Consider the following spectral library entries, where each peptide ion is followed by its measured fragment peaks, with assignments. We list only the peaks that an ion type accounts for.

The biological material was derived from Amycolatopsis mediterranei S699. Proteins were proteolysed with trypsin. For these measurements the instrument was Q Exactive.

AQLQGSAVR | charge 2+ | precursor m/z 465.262
ion 72.081: 18.1 = immonium V
ion 84.045: 9.0 = immonium Q-NH3
ion 86.097: 38.4 = immonium L/I
ion 101.071: 8.4 = immonium Q
ion 131.081: 2.5 = internal-SA-CO
ion 141.066: 2.7 = internal-SA-H2O
ion 143.117: 4.0 = internal-AV-CO
ion 159.077: 2.3 = internal-SA
ion 171.112: 5.9 = internal-AV
ion 172.109: 2.8 = a2
ion 175.119: 20.8 = y1
ion 183.076: 43.2 = b2-NH3
ion 186.086: 2.4 = internal-QG
ion 200.102: 95.4 = b2
ion 242.150: 10.3 = internal-QL
ion 274.187: 5.3 = y2
ion 300.164: 2.4 = y6-H2O^2
ion 313.185: 11.8 = b3
ion 345.226: 4.3 = y3
ion 420.738: 9.4 = y8-H2O^2
ion 424.220: 2.6 = b4-NH3
ion 432.256: 7.7 = y4
ion 489.277: 65.6 = y5
ion 599.322: 5.2 = y6-H2O
ion 600.308: 13.9 = y6-NH3
ion 617.335: 63.6 = y6
ion 713.393: 2.5 = y7-NH3
ion 730.419: 100.0 = y7
ion 841.443: 7.7 = y8-NH3
Conf.: 99%

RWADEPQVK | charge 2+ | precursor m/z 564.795
ion 84.045: 21.7 = immonium E-H2O
ion 84.081: 31.2 = immonium K-NH3
ion 101.071: 53.9 = immonium Q
ion 102.055: 9.3 = immonium E
ion 129.102: 100.0 = y1-H2O
ion 130.086: 21.2 = y1-NH3
ion 147.113: 43.3 = y1
ion 246.181: 21.9 = y2
ion 471.292: 18.2 = y4
ion 556.285: 13.9 = p-NH3^2
ion 600.332: 8.2 = y5
ion 658.293: 77.7 = b5
ion 883.403: 48.6 = b7
ion 954.479: 18.4 = a8
ion 982.470: 15.1 = b8
Conf.: 99%

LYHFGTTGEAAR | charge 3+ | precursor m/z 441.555
ion 102.055: 17.8 = immonium E
ion 110.072: 46.2 = immonium H
ion 120.081: 18.1 = immonium F
ion 136.076: 44.6 = immonium Y
ion 141.066: 8.7 = internal-GT-H2O
ion 158.092: 8.7 = y1-NH3
ion 159.076: 18.8 = internal-GT
ion 175.119: 41.6 = y1
ion 187.071: 13.7 = internal-GE
ion 229.129: 7.9 = y2-NH3
ion 246.156: 21.1 = y2
ion 249.159: 16.1 = a2
ion 257.139: 7.2 = internal-HF-CO
ion 258.108: 3.2 = internal-GEA
ion 273.136: 3.2 = internal-YH-CO
ion 285.135: 15.6 = internal-HF
ion 300.166: 3.1 = y3-NH3
ion 301.129: 27.2 = internal-YH
ion 317.192: 76.9 = y3
ion 342.155: 5.1 = internal-HFG
ion 414.212: 28.6 = b3
ion 428.225: 8.4 = y4-H2O
ion 446.235: 35.7 = y4
ion 448.199: 8.3 = internal-YHF
ion 485.247: 6.9 = y5-H2O
ion 503.257: 100.0 = y5
ion 523.753: 2.6 = y10^2
ion 561.279: 5.9 = b4
ion 586.296: 2.7 = y6-H2O
ion 604.304: 20.4 = y6
ion 618.305: 7.2 = b5
ion 691.357: 2.8 = a6
ion 701.338: 17.3 = b6-H2O
ion 719.351: 7.7 = b6
ion 762.372: 8.0 = y8
ion 909.440: 8.1 = y9
Conf.: 99%

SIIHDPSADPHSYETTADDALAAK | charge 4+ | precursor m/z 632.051
ion 185.092: 3.7 = internal-PS
ion 187.071: 9.9 = internal-AD
ion 201.123: 16.8 = b2
ion 218.150: 22.4 = y2
ion 231.061: 3.7 = internal-DD
ion 235.118: 19.5 = internal-PH
ion 251.151: 7.7 = internal-IH
ion 253.092: 26.9 = internal-HD
ion 289.186: 33.1 = y3
ion 300.155: 6.2 = internal-DAL
ion 302.098: 13.5 = internal-ADD
ion 322.151: 3.5 = internal-PHS
ion 366.175: 16.8 = internal-IHD
ion 373.134: 6.5 = internal-ADDA
ion 402.270: 20.6 = y4
ion 415.181: 9.8 = internal-DDAL
ion 423.271: 3.3 = a4
ion 451.267: 17.5 = b4
ion 468.208: 3.1 = internal-PSADP
ion 473.308: 30.7 = y5
ion 485.214: 3.9 = internal-PHSY
ion 566.292: 58.8 = b5
ion 585.778: 7.1 = b11^2
ion 588.335: 41.0 = y6
ion 629.295: 10.1 = b12^2
ion 701.815: 7.1 = b13-H2O^2
ion 703.361: 98.7 = y7
ion 715.303: 7.2 = internal-PHSYET
ion 750.377: 3.3 = b7
ion 774.397: 55.9 = y8
ion 816.868: 23.9 = b15-H2O^2
ion 825.868: 3.2 = b15^2
ion 867.389: 11.0 = b16-H2O^2
ion 875.442: 12.2 = y9
ion 936.441: 100.0 = b9
Conf.: 99%

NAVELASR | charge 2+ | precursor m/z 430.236
ion 72.081: 53.2 = immonium V
ion 86.097: 100.0 = immonium L/I
ion 87.056: 11.4 = a1
ion 112.086: 1.6 = immonium R-NH3
ion 141.066: 16.7 = internal-AS-H2O
ion 143.118: 13.6 = internal-AV-CO
ion 157.134: 6.1 = internal-LA-CO
ion 158.092: 77.1 = a2
ion 159.077: 4.1 = internal-AS
ion 169.060: 1.9 = b2-NH3
ion 171.113: 10.3 = internal-AV
ion 175.119: 18.0 = y1
ion 185.128: 4.6 = internal-LA
ion 186.087: 42.1 = b2
ion 201.123: 6.2 = internal-VE-CO
ion 229.118: 9.3 = internal-VE
ion 243.134: 1.8 = internal-EL
ion 245.125: 6.2 = y2-NH3
ion 262.150: 5.8 = y2
ion 267.145: 3.5 = b3-H2O
ion 268.129: 8.8 = b3-NH3
ion 285.155: 18.9 = b3
ion 316.162: 4.0 = y3-NH3
ion 333.188: 17.9 = y3
ion 446.271: 34.8 = y4
ion 557.303: 13.6 = y5-H2O
ion 575.314: 80.2 = y5
ion 674.382: 47.3 = y6
ion 745.419: 2.0 = y7
Conf.: 99%

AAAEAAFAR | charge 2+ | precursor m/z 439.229
ion 84.045: 9.1 = immonium E-H2O
ion 102.055: 9.6 = immonium E
ion 115.087: 70.8 = a2
ion 120.081: 13.8 = immonium F
ion 143.081: 84.8 = b2
ion 158.092: 3.2 = y1-NH3
ion 173.092: 26.3 = internal-AE-CO
ion 175.119: 31.5 = y1
ion 186.123: 2.9 = a3
ion 201.086: 34.6 = internal-AE
ion 214.118: 22.3 = b3
ion 229.128: 3.0 = y2-NH3
ion 232.634: 2.3 = y4^2
ion 246.156: 10.7 = y2
ion 272.123: 16.0 = internal-AAE
ion 315.165: 5.9 = a4
ion 343.160: 8.7 = b4
ion 376.197: 5.9 = y3-NH3
ion 393.224: 19.1 = y3
ion 464.261: 36.2 = y4
ion 535.297: 100.0 = y5
ion 646.326: 8.7 = y6-H2O
ion 664.341: 46.5 = y6
ion 735.375: 49.4 = y7
ion 806.416: 5.0 = y8
Conf.: 99%